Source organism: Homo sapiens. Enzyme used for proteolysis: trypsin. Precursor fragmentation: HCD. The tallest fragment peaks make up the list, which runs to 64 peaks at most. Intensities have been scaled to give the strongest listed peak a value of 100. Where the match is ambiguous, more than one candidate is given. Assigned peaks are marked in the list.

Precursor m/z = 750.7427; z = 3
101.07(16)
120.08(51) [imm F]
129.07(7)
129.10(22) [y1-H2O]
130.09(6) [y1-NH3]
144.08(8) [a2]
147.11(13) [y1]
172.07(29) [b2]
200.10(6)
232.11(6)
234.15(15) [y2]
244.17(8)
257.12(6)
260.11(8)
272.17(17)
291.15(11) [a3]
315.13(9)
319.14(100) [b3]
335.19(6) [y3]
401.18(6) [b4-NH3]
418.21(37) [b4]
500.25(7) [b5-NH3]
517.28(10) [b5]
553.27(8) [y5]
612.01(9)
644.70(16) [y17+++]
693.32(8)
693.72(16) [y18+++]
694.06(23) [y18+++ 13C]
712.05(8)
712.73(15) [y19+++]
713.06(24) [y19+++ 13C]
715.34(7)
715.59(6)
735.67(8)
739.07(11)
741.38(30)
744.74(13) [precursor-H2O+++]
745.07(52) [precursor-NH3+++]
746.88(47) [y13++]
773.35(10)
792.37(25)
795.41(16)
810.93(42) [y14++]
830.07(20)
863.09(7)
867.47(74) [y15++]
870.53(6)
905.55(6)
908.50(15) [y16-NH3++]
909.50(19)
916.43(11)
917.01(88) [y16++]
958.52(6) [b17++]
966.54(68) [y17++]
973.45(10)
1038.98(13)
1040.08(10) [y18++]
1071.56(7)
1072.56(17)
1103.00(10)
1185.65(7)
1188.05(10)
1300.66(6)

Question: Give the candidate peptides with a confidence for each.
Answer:
1. NGFVVLKGRPC[+57.0215]KIVEMSTSK (confidence 99%)